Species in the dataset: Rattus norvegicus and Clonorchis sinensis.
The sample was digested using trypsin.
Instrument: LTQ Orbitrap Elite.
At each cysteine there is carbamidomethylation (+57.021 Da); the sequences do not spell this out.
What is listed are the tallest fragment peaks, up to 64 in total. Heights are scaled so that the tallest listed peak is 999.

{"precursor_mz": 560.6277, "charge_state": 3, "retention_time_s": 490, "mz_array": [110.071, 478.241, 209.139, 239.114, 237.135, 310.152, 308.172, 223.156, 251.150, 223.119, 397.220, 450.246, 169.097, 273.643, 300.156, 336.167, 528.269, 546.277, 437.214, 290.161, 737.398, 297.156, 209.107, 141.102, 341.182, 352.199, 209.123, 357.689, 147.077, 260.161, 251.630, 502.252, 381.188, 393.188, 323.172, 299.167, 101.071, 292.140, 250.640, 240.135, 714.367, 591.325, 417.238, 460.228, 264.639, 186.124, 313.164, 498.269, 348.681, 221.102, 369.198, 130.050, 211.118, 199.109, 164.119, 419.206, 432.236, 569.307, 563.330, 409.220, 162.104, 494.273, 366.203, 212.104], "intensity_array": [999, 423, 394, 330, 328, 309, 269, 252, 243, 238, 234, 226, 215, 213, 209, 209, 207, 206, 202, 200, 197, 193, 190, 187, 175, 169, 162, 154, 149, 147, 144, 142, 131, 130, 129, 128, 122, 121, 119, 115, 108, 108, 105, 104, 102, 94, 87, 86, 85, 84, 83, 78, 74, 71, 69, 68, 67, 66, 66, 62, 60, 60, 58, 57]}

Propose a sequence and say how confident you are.
HVAHTPAQTPAATHIQ
P(correct): 0.99

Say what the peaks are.
- 101.071: immonium Q
- 110.071: immonium H
- 130.050: y_1-NH3
- 141.102: internal PA-CO
- 147.077: y_1
- 169.097: internal PA
- 199.109: internal TP
- 209.139: a_2
- 211.118: internal HT-CO
- 221.102: internal HT-H2O
- 223.119: b_4(2+)
- 223.156: internal HI-CO
- 237.135: b_2
- 239.114: internal HT
- 240.135: internal PAA
- 251.150: internal HI
- 260.161: y_2
- 264.639: b_5-H2O(2+)
- 273.643: b_5(2+)
- 290.161: b_3-H2O
- 292.140: internal AHT-H2O
- 297.156: internal PAQ
- 308.172: b_3
- 310.152: internal AHT
- 313.164: b_6-H2O(2+)
- 336.167: internal HTP
- 341.182: internal TPAA
- 348.681: b_7-H2O(2+)
- 352.199: internal THI
- 357.689: b_7(2+)
- 369.198: y_7(2+)
- 381.188: internal AATH
- 397.220: y_3
- 409.220: internal VAHT
- 478.241: internal PAATH
- 498.269: y_4
- 528.269: b_5-H2O
- 546.277: b_5
- 569.307: y_5
- 591.325: internal PAATHI
- 714.367: b_7
- 737.398: y_7

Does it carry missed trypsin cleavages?
No, none.